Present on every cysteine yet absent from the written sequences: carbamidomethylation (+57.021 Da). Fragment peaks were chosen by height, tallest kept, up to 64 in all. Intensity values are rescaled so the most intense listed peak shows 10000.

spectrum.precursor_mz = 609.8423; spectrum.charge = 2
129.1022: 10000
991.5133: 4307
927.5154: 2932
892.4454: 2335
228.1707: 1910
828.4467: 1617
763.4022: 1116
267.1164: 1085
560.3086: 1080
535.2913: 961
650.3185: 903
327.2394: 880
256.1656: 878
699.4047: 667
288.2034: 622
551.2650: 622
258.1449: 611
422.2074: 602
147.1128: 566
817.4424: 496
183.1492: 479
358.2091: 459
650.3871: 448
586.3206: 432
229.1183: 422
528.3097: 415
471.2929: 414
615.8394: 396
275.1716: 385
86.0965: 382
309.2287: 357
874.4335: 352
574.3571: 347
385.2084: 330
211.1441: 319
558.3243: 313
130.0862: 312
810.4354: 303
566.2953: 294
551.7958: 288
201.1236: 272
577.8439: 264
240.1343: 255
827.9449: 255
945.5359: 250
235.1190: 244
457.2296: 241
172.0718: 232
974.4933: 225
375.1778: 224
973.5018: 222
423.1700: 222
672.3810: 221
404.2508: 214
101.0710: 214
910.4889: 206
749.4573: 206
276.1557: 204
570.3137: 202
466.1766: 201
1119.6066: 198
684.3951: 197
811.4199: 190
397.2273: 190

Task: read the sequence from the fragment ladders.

Neutral mass 1217.670 Da (precursor m/z 609.8423, 2+).

y series from the C-terminal end, starting value H2O + H+ (19.018):
y1 147.1128: +128.0950 = K
y2 275.1716: +128.0588 = Q
y3 422.2074: +147.0358 = M(+15.99)
y4 535.2913: +113.0839 = L/I
y5 650.3185: +115.0272 = D
y6 763.4022: +113.0837 = L/I
y7 892.4454: +129.0432 = E
y8 991.5133: +99.0679 = V
y9 1119.6066: +128.0933 = K
End of the y ladder to MH+: 99.07 = V

b ions: N-terminus first, starting mass one proton (1.007):
b2 228.1707: +227.1634 = a mass that would fit K + V
b3 327.2394: +99.0687 = V
b? 684.3951: +357.1557 = unidentified residues

Matched peptide: VKVELDLM(ox)QK. Calculated mass: 1217.669 Da. The mass differences alone cannot distinguish L from I.

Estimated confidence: firm
Labelled peaks:
  147.1128 y1
  275.1716 y2
  422.2074 y3
  535.2913 y4
  650.3185 y5
  763.4022 y6
  892.4454 y7
  991.5133 y8
  1119.6066 y9
  560.3086 y9^2
  228.1707 b2
  327.2394 b3
  684.3951 b6
  129.1022 y1-H2O
  130.0862 y1-NH3
  258.1449 y2-NH3
  358.2091 y3-CH4SO
  471.2929 y4-CH4SO
  586.3206 y5-CH4SO
  699.4047 y6-CH4SO
  828.4467 y7-CH4SO
  874.4335 y7-H2O
  927.5154 y8-CH4SO
  973.5018 y8-H2O
  974.4933 y8-NH3
  528.3097 y9-CH4SO^2
  551.7958 y9-NH3^2
  211.1441 b2-NH3
  309.2287 b3-H2O
  577.8439 precursor-CH4SO^2
  201.1236 VE-CO internal
  229.1183 VE internal
  457.2296 VELD internal
  86.0965 imm(L/I)
  101.0710 imm(Q)